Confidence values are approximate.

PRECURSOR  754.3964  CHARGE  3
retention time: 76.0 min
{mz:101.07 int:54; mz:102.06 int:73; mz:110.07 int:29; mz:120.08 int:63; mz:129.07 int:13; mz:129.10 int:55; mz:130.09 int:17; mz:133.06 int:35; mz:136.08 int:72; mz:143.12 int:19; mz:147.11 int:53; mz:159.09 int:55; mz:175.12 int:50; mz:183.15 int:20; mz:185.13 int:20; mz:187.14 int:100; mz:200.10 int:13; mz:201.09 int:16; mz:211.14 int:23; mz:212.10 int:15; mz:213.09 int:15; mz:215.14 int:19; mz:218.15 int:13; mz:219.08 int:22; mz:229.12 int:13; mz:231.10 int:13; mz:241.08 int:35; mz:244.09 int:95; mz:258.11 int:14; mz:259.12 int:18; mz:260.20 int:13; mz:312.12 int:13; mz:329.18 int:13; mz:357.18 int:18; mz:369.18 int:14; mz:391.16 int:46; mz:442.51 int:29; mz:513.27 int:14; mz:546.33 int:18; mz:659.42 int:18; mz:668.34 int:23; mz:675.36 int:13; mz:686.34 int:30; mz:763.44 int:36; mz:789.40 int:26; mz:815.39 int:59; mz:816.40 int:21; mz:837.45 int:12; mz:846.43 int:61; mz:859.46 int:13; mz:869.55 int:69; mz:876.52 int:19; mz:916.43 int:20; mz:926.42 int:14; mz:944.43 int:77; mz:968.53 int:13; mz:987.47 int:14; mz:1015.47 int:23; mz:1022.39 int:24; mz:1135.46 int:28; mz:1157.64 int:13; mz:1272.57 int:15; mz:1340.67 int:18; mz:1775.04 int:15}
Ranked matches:
  EGRLTEEEAQELIDQFIIK: 99%
Modified residues: none
Calculated mass: 2260.1587 Da
Precursor error: +3.8 ppm
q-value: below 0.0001
Protein: Formate acetyltransferase (pflB, A0AAE6IX37)
Position in protein: 285-303
Stretches of unproven order: E1-E6, Q10-E11, D14-F16
Labelled peaks:
{mz:101.07 int:54 imm(Q); mz:102.06 int:73 a1+; mz:110.07 int:29 ?; mz:120.08 int:63 imm(F); mz:129.07 int:13 ?; mz:129.10 int:55 y1-H2O+; mz:130.09 int:17 y1-NH3+; mz:133.06 int:35 ?; mz:136.08 int:72 ?; mz:143.12 int:19 ?; mz:147.11 int:53 y1+; mz:159.09 int:55 ?; mz:175.12 int:50 ?; mz:183.15 int:20 ?; mz:185.13 int:20 ?; mz:187.14 int:100 y3++; mz:200.10 int:13 ?; mz:201.09 int:16 ?; mz:211.14 int:23 ?; mz:212.10 int:15 ?; mz:213.09 int:15 ?; mz:215.14 int:19 ?; mz:218.15 int:13 ?; mz:219.08 int:22 ?; mz:229.12 int:13 ?; mz:231.10 int:13 ?; mz:241.08 int:35 ?; mz:244.09 int:95 ?; mz:258.11 int:14 ?; mz:259.12 int:18 ?; mz:260.20 int:13 y2+; mz:312.12 int:13 ?; mz:329.18 int:13 ?; mz:357.18 int:18 int. IDQ; mz:369.18 int:14 ?; mz:391.16 int:46 int. DQF; mz:442.51 int:29 ?; mz:513.27 int:14 ?; mz:546.33 int:18 ?; mz:659.42 int:18 ?; mz:668.34 int:23 b6-H2O+; mz:675.36 int:13 ?; mz:686.34 int:30 b6+; mz:763.44 int:36 y6+; mz:789.40 int:26 ?; mz:815.39 int:59 b7+; mz:816.40 int:21 ?; mz:837.45 int:12 ?; mz:846.43 int:61 ?; mz:859.46 int:13 ?; mz:869.55 int:69 ?; mz:876.52 int:19 y7+; mz:916.43 int:20 ?; mz:926.42 int:14 b8-H2O+; mz:944.43 int:77 b8+; mz:968.53 int:13 ?; mz:987.47 int:14 a9+; mz:1015.47 int:23 b9+; mz:1022.39 int:24 ?; mz:1135.46 int:28 ?; mz:1157.64 int:13 ?; mz:1272.57 int:15 b11+; mz:1340.67 int:18 ?; mz:1775.04 int:15 ?}

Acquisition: Sample details: material: cell pellet. Enzymatic digestion was performed using trypsin. Recorded on Q Exactive.